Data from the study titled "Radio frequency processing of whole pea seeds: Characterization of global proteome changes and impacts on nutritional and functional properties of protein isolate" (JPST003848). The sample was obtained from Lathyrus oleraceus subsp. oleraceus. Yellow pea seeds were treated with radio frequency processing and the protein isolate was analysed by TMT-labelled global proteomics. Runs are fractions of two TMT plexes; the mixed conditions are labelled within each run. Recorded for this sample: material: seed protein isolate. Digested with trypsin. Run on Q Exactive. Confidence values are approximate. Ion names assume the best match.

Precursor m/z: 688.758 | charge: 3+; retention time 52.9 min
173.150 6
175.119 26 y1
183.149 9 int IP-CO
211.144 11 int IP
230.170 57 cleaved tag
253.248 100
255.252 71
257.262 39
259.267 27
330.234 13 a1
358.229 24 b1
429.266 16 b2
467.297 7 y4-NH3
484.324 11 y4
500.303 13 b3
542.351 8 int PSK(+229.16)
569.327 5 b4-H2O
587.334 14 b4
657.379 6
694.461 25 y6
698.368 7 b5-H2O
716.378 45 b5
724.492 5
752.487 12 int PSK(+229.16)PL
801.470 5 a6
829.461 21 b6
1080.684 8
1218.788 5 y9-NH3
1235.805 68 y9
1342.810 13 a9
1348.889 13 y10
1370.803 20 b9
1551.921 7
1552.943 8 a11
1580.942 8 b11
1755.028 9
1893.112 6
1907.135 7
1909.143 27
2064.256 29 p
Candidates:
  (+229.16)-QAASEIPSK(+229.16)PLPLVR (confidence 99%)
Mods: a TMT 6/10/11-plex tag on the N-terminus and a TMT 6/10/11-plex tag on K9
Formula: C88[13C]8H164N22[15N]2O25
Species: Pisum sativum
Neutral mass: 2063.252 Da
Residues whose order the peaks leave open: P7-K9, P10-L11, P12-V14